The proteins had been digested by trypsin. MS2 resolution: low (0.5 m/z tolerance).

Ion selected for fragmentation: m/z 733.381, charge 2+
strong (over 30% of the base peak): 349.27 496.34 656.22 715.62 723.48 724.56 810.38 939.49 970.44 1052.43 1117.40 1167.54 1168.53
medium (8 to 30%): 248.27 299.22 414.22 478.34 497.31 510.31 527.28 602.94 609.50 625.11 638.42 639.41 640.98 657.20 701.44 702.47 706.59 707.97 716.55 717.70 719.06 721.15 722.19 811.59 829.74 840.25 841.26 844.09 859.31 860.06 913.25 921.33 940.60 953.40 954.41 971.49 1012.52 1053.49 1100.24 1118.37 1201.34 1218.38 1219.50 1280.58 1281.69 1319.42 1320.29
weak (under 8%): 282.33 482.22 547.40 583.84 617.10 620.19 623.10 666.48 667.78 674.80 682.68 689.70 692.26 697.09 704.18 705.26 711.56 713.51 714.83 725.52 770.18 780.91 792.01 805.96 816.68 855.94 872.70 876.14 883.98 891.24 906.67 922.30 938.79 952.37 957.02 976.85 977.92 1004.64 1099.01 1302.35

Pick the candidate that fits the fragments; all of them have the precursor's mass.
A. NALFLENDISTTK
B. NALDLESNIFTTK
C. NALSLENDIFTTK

B
A count of matched b and y ions gives 11 for A, 20 for B and 14 for C.

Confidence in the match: 0.99
Labelled peaks: 248.27 is y2, 299.22 is b3, 349.27 is y3, 414.22 is b4, 496.34 is y4, 497.31 is y4 iso1, 510.31 is b5-NH3, 527.28 is b5, 609.50 is y5, 638.42 is b6-H2O, 640.98 is y11++, 656.22 is b6, 657.20 is b6 iso1, 723.48 is y6, 724.56 is precursor-H2O++, 810.38 is y7, 840.25 is b8-NH3, 921.33 is y8-H2O, 922.30 is y8-H2O iso1, 939.49 is y8, 940.60 is y8 iso1, 952.37 is b9-H2O, 953.40 is b9-NH3, 954.41 is b9-NH3 iso1, 970.44 is b9, 971.49 is b9 iso1, 1052.43 is y9, 1053.49 is y9 iso1, 1117.40 is b10, 1118.37 is b10 iso1, 1167.54 is y10, 1168.53 is y10 iso1, 1218.38 is b11, 1219.50 is b11 iso1, 1280.58 is y11, 1281.69 is y11 iso1, 1319.42 is b12, 1320.29 is b12 iso1